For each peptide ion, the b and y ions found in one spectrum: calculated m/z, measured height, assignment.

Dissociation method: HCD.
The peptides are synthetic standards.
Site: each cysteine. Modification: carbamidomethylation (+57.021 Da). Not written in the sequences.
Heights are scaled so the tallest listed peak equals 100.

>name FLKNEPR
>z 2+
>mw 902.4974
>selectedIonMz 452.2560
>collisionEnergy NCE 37
#Ion m/z	abundance	Ion
175.119	21	y1
261.160	2	b2
272.172	64	y2
322.180	22	y5 2+
378.722	8	y6 2+
401.214	13	y3
503.298	4	b4
515.257	96	y4
643.352	100	y5
756.436	17	y6
//

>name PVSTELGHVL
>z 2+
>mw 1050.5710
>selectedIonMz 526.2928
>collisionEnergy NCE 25
#Ion m/z	abundance	Ion
132.102	8	y1
197.128	47	b2
231.170	8	y2
284.160	8	b3
368.229	4	y3
411.211	47	b8 2+
425.251	7	y4
460.745	46	b9 2+
514.251	6	b5
538.335	9	y5
627.335	4	b6
667.377	7	y6
768.425	9	y7
821.415	11	b8
855.457	100	y8
920.484	4	b9
954.525	18	y9
//

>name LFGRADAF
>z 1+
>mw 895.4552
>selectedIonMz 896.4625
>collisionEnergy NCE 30
#Ion m/z	abundance	Ion
261.160	9	b2
474.282	25	b4
545.319	5	b5
636.310	9	y6
660.346	100	b6
731.383	12	b7
783.378	3	y7
//

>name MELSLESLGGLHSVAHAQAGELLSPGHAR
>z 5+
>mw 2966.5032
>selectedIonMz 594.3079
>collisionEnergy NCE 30
#Ion m/z	abundance	Ion
175.119	7	y1
192.111	3	y3 2+
220.622	1	y4 2+
246.156	5	y2
261.090	93	b2
269.148	58	y5 2+
312.664	24	y6 2+
369.206	1	y7 2+
374.174	15	b3
383.215	8	y3
425.748	2	y8 2+
440.236	23	y4
461.206	5	b4
537.289	100	y5
554.299	1	y11 2+
613.319	4	y18 3+
624.321	66	y6
653.847	4	y13 2+
670.021	1	y20 3+
689.028	18	y21 3+
706.681	3	b21 3+
722.376	5	y14 2+
726.722	9	y22 3+
727.371	5	b14 2+
737.405	24	y7
744.376	6	b22 3+
755.733	25	y23 3+
757.895	5	y15 2+
798.747	21	y24 3+
807.429	4	y16 2+
836.442	13	y25 3+
850.489	10	y8
850.945	6	y17 2+
865.453	18	y26 3+
919.474	9	y18 2+
930.967	2	b18 2+
979.532	5	y9
1004.527	2	y20 2+
1033.038	10	y21 2+
1036.553	14	y10
1059.518	8	b21 2+
1089.580	4	y22 2+
1107.591	11	y11
1116.060	1	b22 2+
1133.096	2	y23 2+
1235.649	4	y12
1306.686	2	y13
//

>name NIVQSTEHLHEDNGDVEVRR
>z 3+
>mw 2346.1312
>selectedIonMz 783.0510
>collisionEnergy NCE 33
#Ion m/z	abundance	Ion
175.119	26	y1
215.648	2	y3 2+
228.134	81	b2
327.203	20	b3
329.703	15	y5 2+
331.220	2	y2
430.288	10	y3
455.261	1	b4
472.749	17	y8 2+
530.263	5	y9 2+
542.293	2	b5
559.331	2	y4
594.784	3	y10 2+
658.399	18	y5
663.313	19	y11 2+
719.855	13	y12 2+
788.385	27	y13 2+
852.906	9	y14 2+
894.911	2	b16 2+
903.430	19	y15 2+
944.491	23	y8
946.946	75	y16 2+
1010.975	62	y17 2+
1059.518	3	y9
1060.509	100	y18 2+
//

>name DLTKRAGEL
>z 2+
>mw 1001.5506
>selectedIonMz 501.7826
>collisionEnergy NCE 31
#Ion m/z	abundance	Ion
132.102	10	y1
229.118	41	b2
261.145	5	y2
318.166	3	y3
330.166	8	b3
337.203	6	y6 2+
343.203	3	b6 2+
371.714	3	b7 2+
387.727	89	y7 2+
389.203	3	y4
436.235	38	b8 2+
444.269	71	y8 2+
545.304	27	y5
614.362	8	b5
673.399	44	y6
685.399	4	b6
774.447	100	y7
871.463	8	b8
//

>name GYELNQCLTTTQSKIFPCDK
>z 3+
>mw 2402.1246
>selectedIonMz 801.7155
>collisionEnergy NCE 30
#Ion m/z	abundance	Ion
147.113	8	y1
221.092	70	b2
262.140	8	y2
350.135	42	b3
422.170	9	y3
463.219	2	b4
519.223	100	y4
612.308	9	y10 2+
662.832	8	y11 2+
666.292	32	y5
705.320	2	b6
713.356	18	y12 2+
769.898	20	y13 2+
779.376	12	y6
849.913	28	y14 2+
907.471	12	y7
913.942	11	y15 2+
970.964	28	y16 2+
994.503	13	y8
1027.506	12	y17 2+
1092.027	6	y18 2+
1122.561	6	y9
1223.609	10	y10
1324.657	9	y11
1425.704	11	y12
//

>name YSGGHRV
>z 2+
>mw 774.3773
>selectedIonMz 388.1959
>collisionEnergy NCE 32
#Ion m/z	abundance	Ion
118.086	1	y1
234.638	6	y4 2+
251.103	6	b2
263.148	13	y5 2+
274.187	5	y2
306.664	17	y6 2+
411.246	7	y3
468.268	12	y4
525.289	68	y5
612.321	100	y6
//

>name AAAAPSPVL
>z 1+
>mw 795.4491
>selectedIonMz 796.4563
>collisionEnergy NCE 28
#Ion m/z	abundance	Ion
143.081	2	b2
214.119	18	b3
231.170	2	y2
285.156	21	b4
328.223	77	y3
382.208	5	b5
415.255	10	y4
469.241	12	b6
512.308	100	y5
566.293	1	b7
583.345	16	y6
654.382	3	y7
665.362	10	b8
//

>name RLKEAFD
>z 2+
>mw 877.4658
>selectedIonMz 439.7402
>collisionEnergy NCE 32
#Ion m/z	abundance	Ion
134.045	19	y1
264.169	12	b4 2+
270.192	16	b2
281.113	57	y2
299.687	44	b5 2+
352.150	2	y3
373.221	43	b6 2+
398.287	38	b3
527.330	80	b4
598.367	100	b5
609.288	3	y5
722.372	2	y6
745.436	11	b6
//

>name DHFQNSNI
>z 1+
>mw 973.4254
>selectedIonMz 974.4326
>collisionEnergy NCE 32
#Ion m/z	abundance	Ion
246.145	2	y2
253.093	100	b2
333.177	1	y3
400.162	81	b3
447.220	3	y4
528.220	34	b4
575.278	3	y5
642.263	18	b5
722.347	2	y6
729.295	12	b6
843.338	8	b7
859.406	4	y7
//